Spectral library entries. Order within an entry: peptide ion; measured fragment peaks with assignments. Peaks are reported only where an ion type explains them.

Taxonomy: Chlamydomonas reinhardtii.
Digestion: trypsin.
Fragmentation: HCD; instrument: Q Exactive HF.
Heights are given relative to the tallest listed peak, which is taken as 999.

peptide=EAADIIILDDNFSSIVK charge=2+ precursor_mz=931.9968
129.102	363	y1-18
130.087	184	y1-17
147.113	395	y1
173.092	429	a2
183.077	338	b2-18
201.086	487	b2
246.181	398	y2
254.113	463	b3-18
258.108	554	int(AAD)
272.125	221	b3
300.155	429	int(ADI)
342.204	268	int(DII)
345.105	270	int(DDN)
369.141	999	b4-18
371.193	249	int(AADI)
387.152	863	b4
413.238	213	int(ADII)
446.298	270	y4
472.242	418	a5
492.172	250	int(DDNF)
500.235	486	b5
533.330	280	y5
794.434	211	y7
1024.501	243	y9
1137.579	365	y10
Certainty: secure, 99%

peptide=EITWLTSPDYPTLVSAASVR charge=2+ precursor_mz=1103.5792
157.097	54	int(SP-28)
159.078	72	int(SA)
159.092	849	imm W
175.119	548	y1
181.097	60	int(PT-18)
185.092	85	int(SP)
199.108	63	int(PT)
213.087	168	int(PD)
215.139	463	a2
225.124	114	b2-18
243.134	285	b2
260.140	327	int(TW-28)
270.124	105	int(TW-18)
272.174	256	int(WL-28)
274.188	78	y2
288.135	621	int(TW)
300.121	70	int(SPD)
300.171	92	int(WL)
326.171	467	b3-18
344.182	304	b3
376.151	82	int(PDY)
383.208	160	int(ITW-18)
401.218	103	int(ITW)
432.257	70	y4
502.267	76	a4
512.250	224	b4-18
530.264	88	b4
590.327	193	y6
689.397	104	y7
802.485	60	y8
1000.577	524	y10
1163.641	999	y11
1357.724	59	y13-18
1358.721	64	y13-18 M+1
1375.723	950	y13
1462.754	451	y14
1563.801	737	y15
1676.881	195	y16
Certainty: secure, 99%